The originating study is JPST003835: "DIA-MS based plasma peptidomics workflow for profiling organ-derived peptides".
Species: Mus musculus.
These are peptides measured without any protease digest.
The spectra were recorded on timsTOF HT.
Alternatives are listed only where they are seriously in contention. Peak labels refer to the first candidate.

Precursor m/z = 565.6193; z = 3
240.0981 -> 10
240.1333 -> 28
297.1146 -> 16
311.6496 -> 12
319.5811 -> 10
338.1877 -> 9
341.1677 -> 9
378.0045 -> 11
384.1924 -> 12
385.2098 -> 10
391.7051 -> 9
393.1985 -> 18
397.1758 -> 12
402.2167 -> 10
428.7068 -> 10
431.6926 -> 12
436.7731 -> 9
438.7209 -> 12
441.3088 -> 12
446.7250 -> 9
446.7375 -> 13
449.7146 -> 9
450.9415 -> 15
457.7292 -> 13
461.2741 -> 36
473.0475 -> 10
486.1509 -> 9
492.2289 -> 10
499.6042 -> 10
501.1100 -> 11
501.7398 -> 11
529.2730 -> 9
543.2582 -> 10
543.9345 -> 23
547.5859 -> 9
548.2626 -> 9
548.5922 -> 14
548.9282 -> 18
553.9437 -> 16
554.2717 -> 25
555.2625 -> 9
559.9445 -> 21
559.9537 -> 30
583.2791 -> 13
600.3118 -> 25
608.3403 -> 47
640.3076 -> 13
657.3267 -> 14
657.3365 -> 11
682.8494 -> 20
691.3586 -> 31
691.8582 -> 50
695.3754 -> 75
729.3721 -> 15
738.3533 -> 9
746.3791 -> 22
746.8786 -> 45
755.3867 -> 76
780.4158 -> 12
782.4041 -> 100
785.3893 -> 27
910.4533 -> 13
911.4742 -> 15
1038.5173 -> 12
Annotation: 461.2741 -> y4, 608.3403 -> y5, 695.3754 -> y6, 782.4041 -> y7, 391.7051 -> y7++, 910.4533 -> y8, 1038.5173 -> y9, 691.3586 -> y12++, 755.3867 -> y13++, 529.2730 -> b5, 657.3267 -> b6, 785.3893 -> b7, 393.1985 -> b7++, 446.7250 -> y8-H2O++, 682.8494 -> y12-NH3++, 746.3791 -> y13-H2O++, 746.8786 -> y13-NH3++, 640.3076 -> b6-NH3, 384.1924 -> b7-H2O++, 492.2289 -> b9-NH3++, 559.9445 -> precursor-NH3+++, 691.8582 -> y12++ isotope
Rank 1: GQQKSQQQSSFSQVK - 99%
Elemental formula: C70H115N23O26
Calculated monoisotopic mass: 1693.8384 Da
Intensity explained: 55%
Cleavages seen: 9 of 14
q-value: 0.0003
Observed mass: 1693.836 Da
Stretches of unproven order: G1-Q2, K4-S5, S12-K15